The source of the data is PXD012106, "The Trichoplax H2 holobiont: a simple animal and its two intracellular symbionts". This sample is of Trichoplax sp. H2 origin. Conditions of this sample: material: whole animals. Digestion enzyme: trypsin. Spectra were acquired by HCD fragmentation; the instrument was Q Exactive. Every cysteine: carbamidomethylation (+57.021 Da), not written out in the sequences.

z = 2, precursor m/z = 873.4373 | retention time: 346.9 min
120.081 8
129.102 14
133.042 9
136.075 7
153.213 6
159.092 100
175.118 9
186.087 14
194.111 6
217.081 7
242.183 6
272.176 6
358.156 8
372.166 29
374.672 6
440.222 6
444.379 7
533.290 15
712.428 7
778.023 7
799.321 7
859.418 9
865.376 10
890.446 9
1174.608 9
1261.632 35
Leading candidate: ANWLSGNLDEIGSLEK
Certainty: 0.90
Alternatives: -
Chemical formula: C76H120N20O27
Mass error: -1.8 ppm
Share of listed intensity explained: 63%
Cleavages seen: 6 of 15
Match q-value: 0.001
Interpreted peaks:
- y(1)-H2O, 129.102
- immonium W, 159.092
- b(2), 186.087
- b(3), 372.166
- y(5), 533.290
- y(8), 890.446
- y(11), 1174.608
- y(12), 1261.632